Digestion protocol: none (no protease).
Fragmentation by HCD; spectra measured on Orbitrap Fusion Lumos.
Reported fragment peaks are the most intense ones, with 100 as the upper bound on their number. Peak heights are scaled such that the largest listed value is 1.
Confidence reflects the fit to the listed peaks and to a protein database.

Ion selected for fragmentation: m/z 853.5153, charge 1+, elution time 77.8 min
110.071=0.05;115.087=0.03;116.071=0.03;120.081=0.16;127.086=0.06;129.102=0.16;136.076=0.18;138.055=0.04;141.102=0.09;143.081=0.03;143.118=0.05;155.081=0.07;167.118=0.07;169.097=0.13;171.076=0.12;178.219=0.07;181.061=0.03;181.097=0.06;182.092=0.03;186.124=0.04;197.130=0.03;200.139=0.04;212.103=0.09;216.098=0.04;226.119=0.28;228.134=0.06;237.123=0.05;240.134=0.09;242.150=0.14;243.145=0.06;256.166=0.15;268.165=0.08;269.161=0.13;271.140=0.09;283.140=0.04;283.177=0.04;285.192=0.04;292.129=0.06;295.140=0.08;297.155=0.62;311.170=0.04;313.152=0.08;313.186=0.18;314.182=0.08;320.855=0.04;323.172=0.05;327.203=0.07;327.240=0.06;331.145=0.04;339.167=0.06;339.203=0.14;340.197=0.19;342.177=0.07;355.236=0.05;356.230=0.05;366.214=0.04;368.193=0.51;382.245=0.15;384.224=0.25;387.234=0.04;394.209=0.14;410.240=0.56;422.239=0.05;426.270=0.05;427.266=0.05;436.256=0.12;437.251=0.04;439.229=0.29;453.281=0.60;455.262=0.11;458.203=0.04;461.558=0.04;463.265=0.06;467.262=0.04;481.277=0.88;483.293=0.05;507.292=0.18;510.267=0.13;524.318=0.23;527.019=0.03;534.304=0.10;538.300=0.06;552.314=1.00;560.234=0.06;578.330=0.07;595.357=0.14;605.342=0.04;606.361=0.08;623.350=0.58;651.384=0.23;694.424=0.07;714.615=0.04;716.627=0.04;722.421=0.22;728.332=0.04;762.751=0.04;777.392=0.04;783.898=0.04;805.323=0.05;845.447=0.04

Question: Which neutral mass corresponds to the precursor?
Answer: 852.508 Da, where the mass equals 1 times (m/z − 1.00728).

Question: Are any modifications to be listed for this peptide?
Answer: The answer is no.

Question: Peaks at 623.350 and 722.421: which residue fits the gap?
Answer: Delta = 99.071; match: valine (V) (residue mass 99.068).

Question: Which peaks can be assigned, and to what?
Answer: {"a2": 141.102, "b2": 169.097, "PAG internal": 226.119, "b3": 240.134, "GAL internal": 242.150, "ALA internal": 256.166, "a4": 269.161, "b4": 297.155, "AGAL internal": 313.186, "ALAA internal": 327.203, "a5": 340.197, "y4-H2O": 355.236, "b5": 368.193, "PAGAL internal": 410.240, "a6": 453.281, "b6-H2O": 463.265, "b6": 481.277, "a7": 524.318, "b7-H2O": 534.304, "b7": 552.314, "a8": 595.357, "b8-H2O": 605.342, "b8": 623.350, "a9": 694.424, "b9": 722.421}

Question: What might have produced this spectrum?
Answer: APAGALAAVL
Certainty: 0.98